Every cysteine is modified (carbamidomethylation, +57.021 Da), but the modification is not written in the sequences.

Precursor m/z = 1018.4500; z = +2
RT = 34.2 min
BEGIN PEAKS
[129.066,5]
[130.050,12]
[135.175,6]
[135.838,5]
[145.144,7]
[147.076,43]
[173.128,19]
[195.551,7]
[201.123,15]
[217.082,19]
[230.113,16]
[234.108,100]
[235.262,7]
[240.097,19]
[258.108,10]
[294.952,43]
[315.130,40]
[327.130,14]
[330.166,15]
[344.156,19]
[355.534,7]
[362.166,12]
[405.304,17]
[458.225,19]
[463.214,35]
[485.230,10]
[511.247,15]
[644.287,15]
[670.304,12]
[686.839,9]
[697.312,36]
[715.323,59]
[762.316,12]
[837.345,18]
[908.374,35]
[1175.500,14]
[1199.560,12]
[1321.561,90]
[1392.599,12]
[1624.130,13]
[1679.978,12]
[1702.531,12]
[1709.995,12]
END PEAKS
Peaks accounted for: {"129.066": "y1-H2O", "130.050": "y1-NH3", "147.076": "y1", "173.128": "a2", "201.123": "b2", "217.082": "y2-NH3", "230.113": "TQ internal", "234.108": "y2", "240.097": "EQ-H2O internal", "258.108": "EQ internal", "315.130": "QAD internal", "330.166": "b3", "344.156": "y3-H2O", "362.166": "y3", "458.225": "b4", "463.214": "y4", "511.247": "b5-H2O", "644.287": "b6", "697.312": "b7-H2O", "715.323": "b7", "762.316": "y7-H2O", "837.345": "y8", "908.374": "y9", "1199.560": "b12", "1321.561": "y13", "1392.599": "y14"}
Matches:
#1 SLEQADAPTSQAGGMETQSQ (99%)
Elemental formula: C80H130N24O36S
Share of listed intensity explained: 77%
Cleavages seen: 11 of 19
Protein's organism: Homo sapiens
Residues whose order the peaks leave open: S1-L2, A5-D6, P8-Q11, G13-E16

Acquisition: Organism of origin: Homo sapiens. Dissociation method: HCD.